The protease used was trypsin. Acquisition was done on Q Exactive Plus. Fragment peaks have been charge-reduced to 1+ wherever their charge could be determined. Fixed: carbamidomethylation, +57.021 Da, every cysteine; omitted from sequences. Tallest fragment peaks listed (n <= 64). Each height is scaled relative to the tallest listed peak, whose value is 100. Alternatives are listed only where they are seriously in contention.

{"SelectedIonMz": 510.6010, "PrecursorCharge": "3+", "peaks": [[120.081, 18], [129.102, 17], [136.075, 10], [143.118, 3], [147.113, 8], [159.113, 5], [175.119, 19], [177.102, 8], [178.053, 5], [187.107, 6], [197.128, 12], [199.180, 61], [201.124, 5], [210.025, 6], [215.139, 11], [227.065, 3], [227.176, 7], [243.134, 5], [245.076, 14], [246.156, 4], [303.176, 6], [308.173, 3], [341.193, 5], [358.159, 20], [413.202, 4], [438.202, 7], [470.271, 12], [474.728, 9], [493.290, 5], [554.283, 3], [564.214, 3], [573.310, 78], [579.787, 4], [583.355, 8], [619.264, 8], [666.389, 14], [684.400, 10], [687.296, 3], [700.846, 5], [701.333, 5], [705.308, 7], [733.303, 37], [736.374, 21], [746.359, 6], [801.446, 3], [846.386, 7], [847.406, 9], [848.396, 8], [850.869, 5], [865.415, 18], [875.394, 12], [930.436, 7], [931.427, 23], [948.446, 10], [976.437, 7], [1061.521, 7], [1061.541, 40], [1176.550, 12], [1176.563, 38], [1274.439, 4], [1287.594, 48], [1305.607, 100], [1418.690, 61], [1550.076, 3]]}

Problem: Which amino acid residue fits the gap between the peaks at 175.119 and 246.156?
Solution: It works out to 71.037, which fits alanine (A) (residue mass 71.037).

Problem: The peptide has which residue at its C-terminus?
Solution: Arginine, symbol R.

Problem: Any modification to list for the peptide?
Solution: Negative.

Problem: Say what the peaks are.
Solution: y1 = 175.119; y2 = 246.156; y5 = 619.264; y6 = 733.303; y7 = 846.386; b4 = 470.271; b5 = 583.355; b6 = 684.400; y6-H2O²⁺ = 358.159; b3-H2O²⁺ = 177.102; b6-H2O = 666.389

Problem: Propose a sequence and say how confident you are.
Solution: RVDVITINDEEAR
Estimated probability: 99%

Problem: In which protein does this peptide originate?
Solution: Sugar or nucleoside kinase, ribokinase family (SAMN05444388_101810, A0A1M5HDD8), residues 167 to 179; the same sequence is also encoded elsewhere (other genes: 1).